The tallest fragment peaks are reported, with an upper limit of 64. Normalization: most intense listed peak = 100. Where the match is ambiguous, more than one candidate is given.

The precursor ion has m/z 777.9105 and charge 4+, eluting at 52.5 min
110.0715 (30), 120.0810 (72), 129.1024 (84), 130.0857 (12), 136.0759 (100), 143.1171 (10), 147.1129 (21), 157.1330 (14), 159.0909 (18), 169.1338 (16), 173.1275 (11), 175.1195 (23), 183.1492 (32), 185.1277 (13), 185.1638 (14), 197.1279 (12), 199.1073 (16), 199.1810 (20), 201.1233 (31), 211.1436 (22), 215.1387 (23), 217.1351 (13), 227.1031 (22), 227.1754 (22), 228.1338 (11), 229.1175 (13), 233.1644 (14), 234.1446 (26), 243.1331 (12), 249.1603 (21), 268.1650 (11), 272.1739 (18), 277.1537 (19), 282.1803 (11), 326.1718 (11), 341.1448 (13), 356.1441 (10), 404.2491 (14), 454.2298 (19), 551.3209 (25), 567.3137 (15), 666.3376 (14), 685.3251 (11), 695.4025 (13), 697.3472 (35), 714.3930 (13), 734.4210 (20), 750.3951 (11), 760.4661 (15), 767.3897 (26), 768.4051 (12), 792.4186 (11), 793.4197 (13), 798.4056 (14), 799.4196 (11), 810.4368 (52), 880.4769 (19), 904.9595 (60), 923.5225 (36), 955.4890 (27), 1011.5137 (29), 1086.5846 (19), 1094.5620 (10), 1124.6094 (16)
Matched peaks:
136.0759	Imm-Y
129.1024	y1-H2O
120.0810	Imm-F
904.9595	y16^2+
810.4368	b7
923.5225	b8
697.3472	b6
201.1233	a2
1011.5137	y9
955.4890	y17^2+
234.1446	y2
767.3897	y7
551.3209	y5
215.1387	int(LT)
227.1754	int(LL)
227.1031	int(PE)
249.1603	int(LY-CO)
147.1129	y1
199.1810	int(LL-CO)
1086.5846	b9
880.4769	y8
277.1537	int(LY)
454.2298	int(PENL)
199.1073	int(TP)
1124.6094	y10
567.3137	int(PENLL)
666.3376	y6
404.2491	y4
229.1175	b2
341.1448	int(PEN)
793.4197	b7-NH3
197.1279	int(LT-H2O)
130.0857	y1-NH3
792.4186	b7-H2O
228.1338	int(NL)
356.1441	int(PEE)
Peptide call: DLKPENLLYLTPEENSKIMITDFGLSK, 99%
Calculated monoisotopic mass: 3107.6101 Da; Mass error: +0.9 ppm; Share of listed intensity explained: 70%; Precursor neutral mass: 3107.613 Da

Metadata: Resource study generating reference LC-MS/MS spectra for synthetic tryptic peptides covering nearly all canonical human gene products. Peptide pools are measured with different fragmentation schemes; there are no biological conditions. The sample: run type: standard. The experiment used HCD for fragmentation. These are synthetic peptides, not a digest.